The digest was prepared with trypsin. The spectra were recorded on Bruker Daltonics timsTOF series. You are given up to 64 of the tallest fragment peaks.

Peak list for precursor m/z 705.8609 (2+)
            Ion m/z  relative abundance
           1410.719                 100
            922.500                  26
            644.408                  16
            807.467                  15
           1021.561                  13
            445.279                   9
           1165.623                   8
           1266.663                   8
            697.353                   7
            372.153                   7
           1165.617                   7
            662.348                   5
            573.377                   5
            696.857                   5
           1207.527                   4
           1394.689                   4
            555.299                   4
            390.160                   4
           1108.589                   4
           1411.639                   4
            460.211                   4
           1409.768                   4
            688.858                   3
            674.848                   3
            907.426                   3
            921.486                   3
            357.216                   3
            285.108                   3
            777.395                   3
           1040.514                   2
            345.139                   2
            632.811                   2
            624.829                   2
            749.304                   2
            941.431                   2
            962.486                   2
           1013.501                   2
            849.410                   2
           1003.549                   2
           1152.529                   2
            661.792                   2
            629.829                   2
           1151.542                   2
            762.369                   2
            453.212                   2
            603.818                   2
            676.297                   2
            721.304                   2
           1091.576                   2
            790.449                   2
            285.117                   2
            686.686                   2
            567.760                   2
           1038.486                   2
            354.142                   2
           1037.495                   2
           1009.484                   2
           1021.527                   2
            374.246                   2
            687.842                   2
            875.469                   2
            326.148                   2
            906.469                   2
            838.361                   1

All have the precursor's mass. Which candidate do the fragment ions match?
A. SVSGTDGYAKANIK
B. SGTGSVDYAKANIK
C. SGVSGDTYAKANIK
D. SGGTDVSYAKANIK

B, sequence SGTGSVDYAKANIK.

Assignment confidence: high, 99%
Peak annotations: 1410.719 = parent, 922.500 = y8, 644.408 = y6, 807.467 = y7, 1021.561 = y9, 445.279 = y4, 1165.623 = y11, 1266.663 = y12, 697.353 = parent-NH3++, 372.153 = b5-H2O, 662.348 = y13++, 573.377 = y5, 696.857 = parent-H2O++, 390.160 = b5, 1108.589 = y10, 357.216 = y3-NH3, 632.811 = b13++, 624.829 = y12-H2O++, 749.304 = b8-H2O, 1003.549 = y9-H2O, 1151.542 = b12, 1091.576 = y10-NH3, 790.449 = y7-NH3, 285.117 = b4-H2O, 567.760 = b12-NH3++, 1037.495 = b11, 374.246 = y3, 838.361 = b9